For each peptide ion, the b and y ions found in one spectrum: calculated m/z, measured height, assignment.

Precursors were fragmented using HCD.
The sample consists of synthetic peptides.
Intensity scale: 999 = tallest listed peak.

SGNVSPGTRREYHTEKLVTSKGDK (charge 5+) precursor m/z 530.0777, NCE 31
145.0608	538	b2
147.1128	310	y1
259.1037	286	b3
262.1397	29	y2
318.1716	88	y6++
319.1612	181	y3
358.1721	41	b4
367.7058	113	y7++
402.5627	23	y11+++
424.2478	164	y8++
447.2562	75	y4
448.2490	39	y12+++
488.2953	62	y9++
502.6035	19	y13+++
534.2882	294	y5
597.6514	46	y15+++
635.3359	999	y6
638.3256	34	b17+++
734.4043	497	y7
734.7257	78	y19+++
763.7364	141	y20+++
847.4883	183	y8

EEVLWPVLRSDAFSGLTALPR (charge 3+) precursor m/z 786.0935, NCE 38
175.1190	121	y1
259.0925	602	b2
272.1717	180	y2
358.1609	278	b3
385.2558	40	y3
456.2929	64	y4
471.2449	20	b4
557.3406	99	y5
657.3243	20	b5
670.4246	29	y6
695.8755	24	y13++
727.4461	58	y7
752.4175	27	y14++
801.9517	25	y15++
814.4781	130	y8
850.4781	999	y16++
943.5178	353	y17++
961.5466	75	y9
1000.0598	153	y18++
1032.5836	196	y10
1049.5940	56	y19++
1147.6106	44	y11
1234.6426	110	y12

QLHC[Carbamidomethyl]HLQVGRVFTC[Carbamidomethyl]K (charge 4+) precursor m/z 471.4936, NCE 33
147.1128	999	y1
242.1499	235	b2
307.1435	316	y2
338.6528	158	b5++
379.2088	539	b3
403.2254	96	y10+++
408.1911	283	y3
434.2289	229	y7++
483.7631	652	y8++
502.2552	821	y12+++
526.2770	96	b13+++
537.2691	100	b9++
547.7924	781	y9++
547.9415	866	y13+++
555.2595	228	y4
579.6206	109	b14+++
604.3344	679	y10++
615.3196	263	b10++
654.3279	198	y5
672.8639	260	y11++
752.8792	256	y12++
867.4506	278	y7
966.5189	265	y8

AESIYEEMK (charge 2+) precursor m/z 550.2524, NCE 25
147.1128	34	y1
201.0870	481	b2
278.1533	56	y2
288.1190	123	b3
350.1545	11	y5++
401.2031	17	b4
406.6966	10	y6++
407.1959	50	y3
450.2126	29	y7++
514.7339	7	y8++
536.2385	92	y4
564.2664	4	b5
693.3090	4	b6
699.3018	510	y5
812.3859	152	y6
822.3516	7	b7
899.4179	999	y7
1028.4604	28	y8

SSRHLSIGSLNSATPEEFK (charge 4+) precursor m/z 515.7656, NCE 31
147.1128	146	y1
291.1613	92	b5++
294.1812	190	y2
325.1632	331	y5++
334.6774	206	b6++
375.6871	93	y6++
391.2194	91	b7++
413.8862	97	b12+++
419.7301	131	b8++
423.2238	111	y3
463.2462	501	b9++
468.2314	186	b4
471.2478	78	b14+++
519.7881	278	b10++
552.2664	111	y4
576.8096	529	b11++
581.3154	123	b5
620.3256	346	b12++
629.3304	43	y17+++
649.3192	999	y5
655.8442	74	b13++
668.3475	168	b6
750.3668	424	y6
781.4315	109	b7
821.4039	95	y7
838.4530	56	b8
908.4360	96	y8
925.4850	78	b9
1038.5691	46	b10

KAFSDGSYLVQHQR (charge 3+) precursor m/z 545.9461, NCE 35
175.1190	537	y1
200.1394	156	b2
220.6219	88	y3++
303.1775	357	y2
334.1854	137	y5++
440.2365	803	y3
472.2591	78	y7++
544.2858	245	y9++
549.2667	103	b5
568.2950	999	y4
601.7993	228	y10++
606.2882	102	b6
645.3153	275	y11++
667.3634	751	y5
693.3203	317	b7
718.8495	205	y12++
754.3680	151	y13++
780.4475	381	y6
856.3835	421	b8
969.4677	216	b9

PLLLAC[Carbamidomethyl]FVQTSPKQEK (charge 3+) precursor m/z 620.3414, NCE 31
147.1128	207	y1
211.1441	999	b2
276.1554	51	y2
315.1845	25	y5++
324.2282	506	b3
358.7005	25	y6++
404.2140	75	y3
409.2243	25	y7++
437.3122	114	b4
473.2536	87	y8++
508.3493	78	b5
522.7878	72	y9++
532.3090	38	y4
596.3220	99	y10++
629.3617	343	y5
668.3800	155	b6
676.3373	298	y11++
711.8559	659	y12++
716.3937	252	y6
768.3979	579	y13++
815.4484	218	b7
817.4414	418	y7
824.9400	838	y14++
881.4820	269	y15++
914.5168	46	b8
945.5000	340	y8
1044.5684	173	y9
1191.6368	133	y10
1351.6675	63	y11
1422.7046	68	y12

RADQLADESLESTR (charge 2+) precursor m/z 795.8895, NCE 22
175.1190	105	y1
228.1455	100	b2
343.1725	999	b3
363.1987	252	y3
655.3522	67	b6
692.3574	182	y6
770.3792	939	b7
821.4000	908	y7
899.4218	189	b8
1228.5804	188	b11
1248.6067	591	y11
1363.6335	80	y12
1434.6707	75	y13